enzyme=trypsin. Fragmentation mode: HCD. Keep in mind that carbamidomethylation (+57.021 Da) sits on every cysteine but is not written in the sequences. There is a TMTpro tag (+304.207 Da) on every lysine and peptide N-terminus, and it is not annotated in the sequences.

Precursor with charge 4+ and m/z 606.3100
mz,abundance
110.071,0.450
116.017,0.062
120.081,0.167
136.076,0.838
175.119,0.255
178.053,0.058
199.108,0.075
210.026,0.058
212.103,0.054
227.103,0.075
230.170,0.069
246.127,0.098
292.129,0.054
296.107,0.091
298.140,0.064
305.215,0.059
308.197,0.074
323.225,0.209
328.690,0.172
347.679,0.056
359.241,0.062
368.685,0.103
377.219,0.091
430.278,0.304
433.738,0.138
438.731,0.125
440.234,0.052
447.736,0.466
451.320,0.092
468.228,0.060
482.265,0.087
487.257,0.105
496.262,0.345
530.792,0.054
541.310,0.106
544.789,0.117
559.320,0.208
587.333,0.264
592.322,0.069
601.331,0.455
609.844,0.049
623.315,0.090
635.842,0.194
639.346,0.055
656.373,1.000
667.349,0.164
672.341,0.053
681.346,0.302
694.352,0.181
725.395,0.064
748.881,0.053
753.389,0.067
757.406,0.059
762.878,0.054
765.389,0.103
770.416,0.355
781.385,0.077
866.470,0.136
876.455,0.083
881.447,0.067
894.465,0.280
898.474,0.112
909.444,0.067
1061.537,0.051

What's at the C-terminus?
Arginine (R).

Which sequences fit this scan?
1. HTTSYPPLCYQNPEAALR [confident, 99%]

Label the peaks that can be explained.
175.119 = y1; 359.241 = y3; 430.278 = y4; 559.320 = y5; 656.373 = y6; 328.690 = y6 2+; 770.416 = y7; 898.474 = y8; 1061.537 = y9; 894.465 = b5; 447.736 = b5 2+; 496.262 = b6 2+; 544.789 = b7 2+; 601.331 = b8 2+; 681.346 = b9 2+; 762.878 = b10 2+; 541.310 = y5-H2O; 639.346 = y6-NH3; 753.389 = y7-NH3; 881.447 = y8-NH3; 876.455 = b5-H2O; 438.731 = b5-H2O 2+; 487.257 = b6-H2O 2+; 592.322 = b8-H2O 2+; 672.341 = b9-H2O 2+; 866.470 = a5; 199.108 = int PE-CO; 212.103 = int NP; 227.103 = int PE; 292.129 = int YQ; 298.140 = int PEA; 308.197 = int PPL; 468.228 = int PPLC; 482.265 = int PEAAL; 110.071 = immonium H; 136.076 = immonium Y; 305.215 = intact tag

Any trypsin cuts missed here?
No, none.